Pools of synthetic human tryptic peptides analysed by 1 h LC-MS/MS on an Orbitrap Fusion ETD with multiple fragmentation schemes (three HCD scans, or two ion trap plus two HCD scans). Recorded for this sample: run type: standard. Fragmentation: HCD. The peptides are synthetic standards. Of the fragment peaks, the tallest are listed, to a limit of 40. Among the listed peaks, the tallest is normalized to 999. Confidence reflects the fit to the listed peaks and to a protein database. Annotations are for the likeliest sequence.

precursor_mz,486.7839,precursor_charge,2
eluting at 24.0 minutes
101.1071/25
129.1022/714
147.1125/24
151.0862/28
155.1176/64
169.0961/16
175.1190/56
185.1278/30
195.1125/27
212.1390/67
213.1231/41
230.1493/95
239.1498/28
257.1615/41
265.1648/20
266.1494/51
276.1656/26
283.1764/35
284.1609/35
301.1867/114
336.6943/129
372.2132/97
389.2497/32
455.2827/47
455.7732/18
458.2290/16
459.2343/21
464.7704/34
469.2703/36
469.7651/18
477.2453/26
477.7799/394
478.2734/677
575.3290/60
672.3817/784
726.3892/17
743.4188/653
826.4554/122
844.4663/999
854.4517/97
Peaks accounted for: y1 +R at 175.1190, y2 +T at 276.1656, y3 +I at 389.2497, y4 +W at 575.3290, y5 +P at 672.3817, y5^2+ at 336.6943, y6 +A at 743.4188, y6^2+ at 372.2132, y7 +T at 844.4663, b2 +KT at 230.1493, b3 +A at 301.1867, y6-17 at 726.3892, y7-18 at 826.4554, b2-18 at 212.1390, b2-17 at 213.1231, b3-18 at 283.1764, b3-17 at 284.1609, a1 at 101.1071, parent-18^2+ at 477.7799, parent-17^2+ at 478.2734, int. AP at 169.0961
Best hit: KTAPWITR
How sure: almost certain
Modified residues: none; Chemical formula: C45H73N13O11; Monoisotopic mass: 971.5553 Da; Intensity explained: 77%; Cleavages seen: 7 of 7